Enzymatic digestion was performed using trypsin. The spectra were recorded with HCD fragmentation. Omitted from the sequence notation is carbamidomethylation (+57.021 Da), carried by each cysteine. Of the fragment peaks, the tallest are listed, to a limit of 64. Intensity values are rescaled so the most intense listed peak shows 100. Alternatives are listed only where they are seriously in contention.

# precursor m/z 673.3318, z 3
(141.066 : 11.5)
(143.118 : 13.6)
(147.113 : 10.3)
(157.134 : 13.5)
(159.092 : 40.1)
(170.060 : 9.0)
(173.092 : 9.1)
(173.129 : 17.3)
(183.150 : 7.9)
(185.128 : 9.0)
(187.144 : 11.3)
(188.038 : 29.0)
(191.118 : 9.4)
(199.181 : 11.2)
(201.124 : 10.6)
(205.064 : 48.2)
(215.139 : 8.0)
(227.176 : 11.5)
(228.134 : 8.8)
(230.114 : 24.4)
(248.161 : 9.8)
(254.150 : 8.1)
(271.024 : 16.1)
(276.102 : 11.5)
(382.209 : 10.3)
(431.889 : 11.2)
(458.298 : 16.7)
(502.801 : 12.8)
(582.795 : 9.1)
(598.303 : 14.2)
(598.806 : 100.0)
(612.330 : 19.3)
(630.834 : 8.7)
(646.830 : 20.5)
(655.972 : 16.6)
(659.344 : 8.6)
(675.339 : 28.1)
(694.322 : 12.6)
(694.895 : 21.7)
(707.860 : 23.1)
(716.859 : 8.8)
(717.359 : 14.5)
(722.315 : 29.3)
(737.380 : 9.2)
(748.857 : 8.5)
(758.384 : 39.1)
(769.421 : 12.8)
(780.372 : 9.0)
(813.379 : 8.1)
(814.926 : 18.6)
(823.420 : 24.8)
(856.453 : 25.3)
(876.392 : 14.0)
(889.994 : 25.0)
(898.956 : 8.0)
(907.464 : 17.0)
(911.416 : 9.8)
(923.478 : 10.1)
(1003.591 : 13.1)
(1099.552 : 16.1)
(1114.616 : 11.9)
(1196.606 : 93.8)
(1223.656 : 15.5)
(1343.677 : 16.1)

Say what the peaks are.
| m/z | ion |
|---|---|
| 141.066 | b2-CH4SO |
| 147.113 | y1 |
| 159.092 | imm(W) |
| 173.092 | TA internal |
| 187.144 | LT-CO internal |
| 205.064 | b2 |
| 215.139 | LT internal |
| 228.134 | NL internal |
| 248.161 | y2 |
| 276.102 | b3 |
| 458.298 | y4 |
| 598.806 | y11²⁺ |
| 707.860 | y13²⁺ |
| 758.384 | y14²⁺ |
| 769.421 | y7 |
| 814.926 | y15²⁺ |
| 856.453 | y8 |
| 898.956 | y17-NH3²⁺ |
| 907.464 | y17²⁺ |
| 1099.552 | y10 |
| 1196.606 | y11 |
| 1343.677 | y12 |

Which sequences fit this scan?
GM[+15.9949]ANLTAFPGWSSHSPLTK
Reliability: 0.99

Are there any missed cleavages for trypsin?
None.

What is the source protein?
Rotatin (RTTN, Q86VV8), residues 1269 to 1287.

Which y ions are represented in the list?
y1, y2, y4, y7, y8, y10, y11, y12, y13, y14, y15 and y17.

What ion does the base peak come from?
The signal at m/z 598.806 is annotated y11²⁺: the last 11 residues (PGWSSHSPLTK), charge 2+.